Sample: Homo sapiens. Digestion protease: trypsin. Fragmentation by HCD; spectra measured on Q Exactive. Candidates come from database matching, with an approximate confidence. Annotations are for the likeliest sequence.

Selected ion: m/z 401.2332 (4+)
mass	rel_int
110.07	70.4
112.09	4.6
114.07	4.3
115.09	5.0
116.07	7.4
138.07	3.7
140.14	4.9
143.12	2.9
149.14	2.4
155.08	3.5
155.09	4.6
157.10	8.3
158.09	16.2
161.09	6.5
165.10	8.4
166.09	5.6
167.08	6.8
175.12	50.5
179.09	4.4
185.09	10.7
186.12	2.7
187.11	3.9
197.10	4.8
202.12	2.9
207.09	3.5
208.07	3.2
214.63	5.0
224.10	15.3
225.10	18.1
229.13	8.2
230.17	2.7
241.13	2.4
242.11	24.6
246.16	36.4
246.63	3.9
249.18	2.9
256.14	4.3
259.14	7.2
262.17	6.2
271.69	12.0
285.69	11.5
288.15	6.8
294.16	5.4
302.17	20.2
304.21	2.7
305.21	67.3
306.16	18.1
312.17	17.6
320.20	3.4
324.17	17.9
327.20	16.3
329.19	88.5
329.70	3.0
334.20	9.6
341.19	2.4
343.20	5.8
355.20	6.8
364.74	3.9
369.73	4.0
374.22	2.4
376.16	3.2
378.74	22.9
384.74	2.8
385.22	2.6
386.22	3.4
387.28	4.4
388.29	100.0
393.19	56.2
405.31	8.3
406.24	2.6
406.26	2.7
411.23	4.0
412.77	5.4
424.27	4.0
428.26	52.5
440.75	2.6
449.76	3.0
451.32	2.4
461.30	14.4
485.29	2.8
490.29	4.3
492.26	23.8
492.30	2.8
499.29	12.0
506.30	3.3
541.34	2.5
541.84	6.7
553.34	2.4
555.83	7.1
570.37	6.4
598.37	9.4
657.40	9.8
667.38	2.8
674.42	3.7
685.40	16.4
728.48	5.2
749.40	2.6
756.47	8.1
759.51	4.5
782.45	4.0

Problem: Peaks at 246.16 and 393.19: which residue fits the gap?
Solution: With a residue mass of 147.04, methionine (M) with oxidation matches the gap of 147.03.

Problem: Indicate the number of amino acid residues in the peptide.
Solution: Peptide length = 12 residues.

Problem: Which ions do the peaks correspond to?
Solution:
mz,ion
110.07,immonium H
112.09,immonium R-NH3
158.09,y(1)-NH3
175.12,y(1)
187.11,b(2)
214.63,y(4)-CH4SO^2
224.10,internal PSG-H2O
229.13,y(2)-NH3
242.11,internal PSG
246.16,y(2)
246.63,y(4)^2
305.21,cleaved tag
306.16,b(3)-H2O
324.17,b(3)
329.19,y(3)-CH4SO
355.20,internal PSGL
369.73,b(4)-H2O^2
376.16,y(3)-NH3
378.74,b(4)^2
393.19,y(3)
428.26,y(4)-CH4SO
490.29,b(7)-H2O^2
492.26,y(4)
499.29,b(7)^2
541.34,y(5)-CH4SO
555.83,b(8)^2
598.37,y(6)-CH4SO
657.40,internal SHK[TMTpro]
674.42,internal K[TMTpro]PSG
685.40,y(7)-CH4SO
728.48,a(4)
749.40,y(7)
756.47,b(4)
782.45,y(8)-CH4SO

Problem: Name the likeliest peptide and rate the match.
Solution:
1. VSHK[TMTpro]PSGLVM[Oxidation]AR (firm, 99%)

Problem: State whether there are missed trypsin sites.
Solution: No.

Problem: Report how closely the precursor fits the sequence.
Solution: The m/z calculates to 401.2334, so the error is -0.4 ppm.